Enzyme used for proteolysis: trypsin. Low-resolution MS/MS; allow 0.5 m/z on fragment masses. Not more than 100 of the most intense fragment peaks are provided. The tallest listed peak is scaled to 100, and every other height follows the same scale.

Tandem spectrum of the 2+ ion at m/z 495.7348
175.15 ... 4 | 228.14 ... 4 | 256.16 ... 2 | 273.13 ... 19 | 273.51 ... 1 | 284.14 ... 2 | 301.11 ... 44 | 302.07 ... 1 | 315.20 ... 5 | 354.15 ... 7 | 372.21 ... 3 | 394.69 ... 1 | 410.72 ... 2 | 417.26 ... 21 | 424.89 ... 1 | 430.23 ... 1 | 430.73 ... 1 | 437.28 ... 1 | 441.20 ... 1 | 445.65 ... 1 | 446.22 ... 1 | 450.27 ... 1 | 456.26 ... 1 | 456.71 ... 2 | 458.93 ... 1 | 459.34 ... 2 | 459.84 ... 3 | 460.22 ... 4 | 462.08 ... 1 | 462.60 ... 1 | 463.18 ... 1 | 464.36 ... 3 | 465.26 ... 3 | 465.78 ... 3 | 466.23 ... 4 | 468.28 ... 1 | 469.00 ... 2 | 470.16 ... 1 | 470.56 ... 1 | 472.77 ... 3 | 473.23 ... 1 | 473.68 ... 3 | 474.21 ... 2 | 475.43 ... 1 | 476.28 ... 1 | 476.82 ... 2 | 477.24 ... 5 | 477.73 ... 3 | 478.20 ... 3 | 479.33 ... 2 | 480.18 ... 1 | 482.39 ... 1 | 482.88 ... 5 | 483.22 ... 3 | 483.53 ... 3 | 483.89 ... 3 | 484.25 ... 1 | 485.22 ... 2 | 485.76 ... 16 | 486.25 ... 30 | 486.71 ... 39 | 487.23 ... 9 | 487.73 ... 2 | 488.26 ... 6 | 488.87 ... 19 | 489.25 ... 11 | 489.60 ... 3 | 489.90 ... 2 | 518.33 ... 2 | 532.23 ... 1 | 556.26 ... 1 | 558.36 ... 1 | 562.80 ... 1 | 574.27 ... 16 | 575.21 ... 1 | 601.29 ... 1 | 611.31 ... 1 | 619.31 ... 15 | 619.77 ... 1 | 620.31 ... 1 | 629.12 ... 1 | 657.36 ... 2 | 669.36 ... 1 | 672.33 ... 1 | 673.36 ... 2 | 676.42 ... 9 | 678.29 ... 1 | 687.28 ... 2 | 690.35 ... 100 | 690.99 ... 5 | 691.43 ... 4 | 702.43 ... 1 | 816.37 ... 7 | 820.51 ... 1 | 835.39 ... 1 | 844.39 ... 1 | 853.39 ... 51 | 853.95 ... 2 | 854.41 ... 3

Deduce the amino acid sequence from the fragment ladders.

For precursor m/z 495.7348 and charge 2+: neutral mass 989.455 Da.

y ions in order from the C-terminus, measured from water plus a proton (19.018):
y1 175.15: +156.13 = R
y3 417.26: +242.11 = a gap consistent with E + L/I, or K/Q + N
y5 619.31: +202.05 = a gap consistent with A + M, or D + S, or T + T
y6 690.35: +71.04 = A
y7 853.39: +163.04 = Y
Beyond the last y ion, up to the whole peptide (MH+): 137.07 = H

We read the b series from the N-terminus, starting from a proton (1.007):
b2 301.11: +300.10 = a gap consistent with H + Y, or N + W
b3 372.21: +71.10 = A
b4 459.34: +87.13 = S
b5 574.27: +114.93 = D
b6 687.28: +113.01 = L/I
b7 816.37: +129.09 = E
Step from the final b ion to the whole peptide (MH+ - H2O): 156.08 = R

It matches HYASDLER, which is 989.457 Da by calculation. These steps cannot tell L from I.

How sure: 99%
Peak identities: y1+ 175.15, a2+ 273.13, b2+ 301.11, b3-H2O+ 354.15, b3+ 372.21, y3+ 417.26, b4+ 459.34, parent-H2O++ 486.71, b5+ 574.27, b5+ iso1 575.21, y5+ 619.31, b6+ 687.28, y6+ 690.35, b7+ 816.37, y7+ 853.39